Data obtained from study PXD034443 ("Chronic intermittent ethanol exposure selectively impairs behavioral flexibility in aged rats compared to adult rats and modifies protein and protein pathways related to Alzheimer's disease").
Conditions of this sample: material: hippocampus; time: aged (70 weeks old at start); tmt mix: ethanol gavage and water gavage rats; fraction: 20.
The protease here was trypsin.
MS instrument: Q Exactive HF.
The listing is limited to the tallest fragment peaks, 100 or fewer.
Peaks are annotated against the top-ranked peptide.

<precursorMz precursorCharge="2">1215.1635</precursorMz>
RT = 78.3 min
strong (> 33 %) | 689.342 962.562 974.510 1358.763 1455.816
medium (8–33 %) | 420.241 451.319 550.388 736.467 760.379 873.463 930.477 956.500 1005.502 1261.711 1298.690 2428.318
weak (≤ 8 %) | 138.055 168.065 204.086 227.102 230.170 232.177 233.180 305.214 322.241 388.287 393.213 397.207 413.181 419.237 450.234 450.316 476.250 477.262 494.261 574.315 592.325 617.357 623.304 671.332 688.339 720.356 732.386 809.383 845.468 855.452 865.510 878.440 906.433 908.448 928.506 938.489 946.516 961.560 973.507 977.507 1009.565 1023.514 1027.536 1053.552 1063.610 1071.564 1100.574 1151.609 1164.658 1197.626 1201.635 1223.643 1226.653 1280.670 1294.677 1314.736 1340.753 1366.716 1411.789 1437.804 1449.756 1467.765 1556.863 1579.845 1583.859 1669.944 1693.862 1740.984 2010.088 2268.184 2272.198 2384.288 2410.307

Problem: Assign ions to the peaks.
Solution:
451.319,y1 +K(tmtpro)
550.388,y2 +V
736.467,y3 +W
865.510,y4 +E
962.562,y5 +P
1063.610,y6 +T
1164.658,y7 +T
1261.711,y8 +P
1358.763,y9 +P
1455.816,y10 +P
1556.863,y11 +T
1669.944,y12 +L
1740.984,y13 +A
928.506,y14^2+ +N(deam)
2010.088,y16 +GP
420.241,b1 +(tmtpro)-D
477.262,b2 +G
574.315,b3 +P
689.342,b4 +N(deam)
760.379,b5 +A
873.463,b6 +L
974.510,b7 +T
1071.564,b8 +P
1366.716,b11 +PPT
1467.765,b12 +T
1693.862,b14 +PE
1340.753,y9-H2O
1437.804,y10-H2O
671.332,b4-H2O
855.452,b6-H2O
956.500,b7-H2O
1053.552,b8-H2O
1449.756,b12-H2O
732.386,a5
845.468,a6
946.516,a7
227.102,int. PE
393.213,int. TPPP
397.207,int. PN(deam)AL
413.181,int. PEW
494.261,int. PPPTT
623.304,int. PPTTPE
305.214,tag ion

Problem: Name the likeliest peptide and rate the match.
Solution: (tmtpro)-DGPN(deam)ALTPPPTTPEWVK(tmtpro) (prob. 99%)